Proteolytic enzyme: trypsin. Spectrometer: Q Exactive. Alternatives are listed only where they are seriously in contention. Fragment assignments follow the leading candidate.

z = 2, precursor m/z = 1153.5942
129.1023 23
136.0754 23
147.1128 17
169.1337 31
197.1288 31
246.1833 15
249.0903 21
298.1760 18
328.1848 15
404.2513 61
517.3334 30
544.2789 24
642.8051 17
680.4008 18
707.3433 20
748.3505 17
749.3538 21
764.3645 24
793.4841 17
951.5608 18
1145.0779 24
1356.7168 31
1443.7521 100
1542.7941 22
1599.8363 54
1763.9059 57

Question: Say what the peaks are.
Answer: 129.1023 [y1-H2O], 136.0754 [imm(Y)], 147.1128 [y1], 169.1337 [a2], 197.1288 [b2], 246.1833 [y2], 249.0903 [internal TM[Oxidation]], 298.1760 [internal PVT], 404.2513 [y4], 517.3334 [y5], 544.2789 [b5], 680.4008 [y6], 707.3433 [b6], 764.3645 [b7], 793.4841 [y7], 951.5608 [y9], 1145.0779 [prec-NH3++], 1356.7168 [y13], 1443.7521 [y14], 1599.8363 [y16]

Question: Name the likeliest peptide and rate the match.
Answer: VPVTM[Oxidation]YGVSGNYASALYISAVK
How sure: 99%

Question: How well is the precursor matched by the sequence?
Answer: +3.2 ppm, based on a calculated m/z of 1153.5905.

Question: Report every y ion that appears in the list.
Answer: y1, y2, y4, y5, y6, y7, y9, y13, y14 and y16.